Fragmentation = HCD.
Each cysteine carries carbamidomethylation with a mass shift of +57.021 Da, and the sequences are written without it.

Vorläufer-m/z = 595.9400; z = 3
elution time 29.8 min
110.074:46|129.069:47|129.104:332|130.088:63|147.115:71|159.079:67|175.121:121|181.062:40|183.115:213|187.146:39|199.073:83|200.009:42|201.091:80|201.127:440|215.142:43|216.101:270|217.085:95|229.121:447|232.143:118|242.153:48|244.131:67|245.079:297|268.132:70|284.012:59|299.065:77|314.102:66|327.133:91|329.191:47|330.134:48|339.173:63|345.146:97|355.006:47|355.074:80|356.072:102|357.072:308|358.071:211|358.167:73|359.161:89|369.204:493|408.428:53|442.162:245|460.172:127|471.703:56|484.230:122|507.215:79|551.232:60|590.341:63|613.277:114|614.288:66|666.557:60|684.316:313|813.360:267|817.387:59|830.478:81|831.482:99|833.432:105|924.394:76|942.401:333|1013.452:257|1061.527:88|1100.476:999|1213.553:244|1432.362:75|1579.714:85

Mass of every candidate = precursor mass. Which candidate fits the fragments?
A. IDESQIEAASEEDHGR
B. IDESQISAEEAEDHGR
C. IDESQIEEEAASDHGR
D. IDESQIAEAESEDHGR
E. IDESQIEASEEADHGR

B; IDESQISAEEAEDHGR.

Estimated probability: 0.99
Annotation:
y10 1100.476
y3 369.204
b2 229.121
a2 201.127
y8 942.401
y6 684.316
int. DE 245.079
int. SQ 216.101
y7 813.360
y11 1213.553
int. DESQ 460.172
y4 484.230
y1 175.121
y2 232.143
y5 613.277
int. ESQ 345.146
int. ES 217.085
int. ESQ-H2O 327.133
int. ES-H2O 199.073
int. AE 201.091
y8-H2O 924.394
b3 358.167
int. SA 159.079
y8++ 471.703
int. AEE 330.134
int. QI 242.153
Imm-H 110.074